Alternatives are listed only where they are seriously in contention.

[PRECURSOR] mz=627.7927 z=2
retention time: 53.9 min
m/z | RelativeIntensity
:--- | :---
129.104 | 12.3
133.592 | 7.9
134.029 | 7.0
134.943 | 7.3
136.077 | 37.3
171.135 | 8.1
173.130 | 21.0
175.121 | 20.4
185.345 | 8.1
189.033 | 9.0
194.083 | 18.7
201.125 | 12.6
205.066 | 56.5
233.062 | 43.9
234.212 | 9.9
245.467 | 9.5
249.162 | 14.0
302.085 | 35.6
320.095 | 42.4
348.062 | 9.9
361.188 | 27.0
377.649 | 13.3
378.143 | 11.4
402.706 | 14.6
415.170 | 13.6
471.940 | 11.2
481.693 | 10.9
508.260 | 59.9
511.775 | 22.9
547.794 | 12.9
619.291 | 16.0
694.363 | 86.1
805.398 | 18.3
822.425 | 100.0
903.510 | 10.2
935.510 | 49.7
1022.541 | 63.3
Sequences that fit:
1. C[Carboxymethyl]ASLQK[Carboxymethyl]FGER: 55%
2. C[Carboxymethyl]ASIQK[Carboxymethyl]FGER: 15%
Observed mass: 1253.571 Da
Annotated peaks under the best match: 175.121 is y1; 361.188 is y3; 508.260 is y4; 694.363 is y5; 822.425 is y6; 935.510 is y7; 1022.541 is y8; 511.775 is y8++; 233.062 is b2; 320.095 is b3; 805.398 is y6-NH3; 402.706 is y6-H2O++; 302.085 is b3-H2O; 415.170 is b4-H2O; 134.029 is a1; 205.066 is a2; 619.291 is parent-NH3++; 173.130 is int. SL-CO; 201.125 is int. SL

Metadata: Sample: Rattus norvegicus. The peptides result from digestion with trypsin. The instrument used was Orbitrap Fusion.